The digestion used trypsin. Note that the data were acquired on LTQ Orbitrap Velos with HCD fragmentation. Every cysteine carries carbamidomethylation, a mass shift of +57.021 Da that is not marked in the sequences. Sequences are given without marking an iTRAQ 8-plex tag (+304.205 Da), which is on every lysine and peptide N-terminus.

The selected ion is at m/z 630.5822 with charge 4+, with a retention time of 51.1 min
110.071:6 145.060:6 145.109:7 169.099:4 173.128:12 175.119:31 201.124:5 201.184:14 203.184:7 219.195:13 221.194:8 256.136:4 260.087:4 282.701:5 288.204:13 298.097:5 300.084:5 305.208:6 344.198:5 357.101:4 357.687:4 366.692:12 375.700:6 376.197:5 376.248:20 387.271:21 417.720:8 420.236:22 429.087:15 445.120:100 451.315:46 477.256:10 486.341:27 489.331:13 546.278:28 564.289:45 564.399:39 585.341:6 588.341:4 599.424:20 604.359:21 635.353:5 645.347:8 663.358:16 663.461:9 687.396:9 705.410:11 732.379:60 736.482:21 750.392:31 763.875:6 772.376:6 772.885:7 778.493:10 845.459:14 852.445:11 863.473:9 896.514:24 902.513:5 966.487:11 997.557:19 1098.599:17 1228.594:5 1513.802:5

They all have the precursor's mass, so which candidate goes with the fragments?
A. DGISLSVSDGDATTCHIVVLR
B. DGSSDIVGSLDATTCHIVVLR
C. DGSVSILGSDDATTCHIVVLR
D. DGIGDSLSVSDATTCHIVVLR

Candidate C. Matched ions (b and y): 13 for A, 13 for B, 16 for C and 12 for D.

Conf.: 99%
Annotation: {"Imm-H": 110.071, "internal GS": 145.060, "internal SI-CO": 173.128, "y1": 175.119, "internal SI": 201.124, "internal GSD": 260.087, "y2": 288.204, "internal CH": 298.097, "whole tag": 305.208, "y3": 387.271, "b1": 420.236, "b2": 477.256, "y4": 486.341, "b3-H2O": 546.278, "b3": 564.289, "y5": 599.424, "b4-H2O": 645.347, "b4": 663.358, "b5-H2O": 732.379, "y6": 736.482, "b5": 750.392, "y14-NH3^2": 763.875, "y14^2": 772.376, "y14^2 13C": 772.885, "b6-H2O": 845.459, "b6": 863.473, "y7": 896.514, "y8": 997.557, "y9": 1098.599}